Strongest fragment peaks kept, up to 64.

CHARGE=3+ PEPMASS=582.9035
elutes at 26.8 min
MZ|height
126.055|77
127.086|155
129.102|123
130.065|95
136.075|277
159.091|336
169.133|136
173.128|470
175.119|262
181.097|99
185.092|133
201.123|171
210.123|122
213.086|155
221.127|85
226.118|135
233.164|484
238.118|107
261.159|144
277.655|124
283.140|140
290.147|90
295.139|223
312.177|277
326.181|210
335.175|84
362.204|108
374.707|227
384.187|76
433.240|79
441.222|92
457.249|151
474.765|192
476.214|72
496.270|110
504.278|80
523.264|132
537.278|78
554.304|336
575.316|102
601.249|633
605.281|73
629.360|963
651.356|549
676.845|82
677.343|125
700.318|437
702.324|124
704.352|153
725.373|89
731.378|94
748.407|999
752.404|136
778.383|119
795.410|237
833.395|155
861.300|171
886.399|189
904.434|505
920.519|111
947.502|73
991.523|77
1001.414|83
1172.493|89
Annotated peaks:
159.091 → imm W
175.119 → y1+
185.092 → a2+
213.086 → b2+
312.177 → y2+
441.222 → y3+
601.249 → y4+
700.318 → y5+
861.300 → b8+
886.399 → y6+
1001.414 → y7+
1172.493 → y9+
Rank 1: PDTTC[Carbamidomethyl]GNDWVC[Carbamidomethyl]EHR
P(correct): 99%
Other contenders: -
Modified residues: carbamidomethylation on C5 and carbamidomethylation on C11
Calculated monoisotopic mass: 1745.6886 Da
Intensity explained: 22%
Bonds covered: 9 of 13
Precursor neutral mass: 1745.689 Da
Cleavage: one end was not made by the enzyme
Order not fixed by the main ion series: P1-D2, T3-C5, G6-N7

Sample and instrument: The sample analysed here came from Homo sapiens. Saliva from people presenting with symptoms suggestive of tuberculosis was profiled by label-free shotgun proteomics to find candidate diagnostic protein biomarkers. Eleven confirmed TB cases were age-matched with eleven patients with other respiratory diseases, and pooled TB and non-TB samples were also run. Salivary proteins methanol/chloroform precipitated, FASP trypsin digestion, C18 desalting; nanoLC C18 (60 min 6-40% acetonitrile gradient) on Q Exactive Orbitrap, top-10 data-dependent acquisition, positive mode. Experimental condition: material: saliva. Proteins were digested with trypsin. Instrument used: Q Exactive. Fragmentation used: HCD.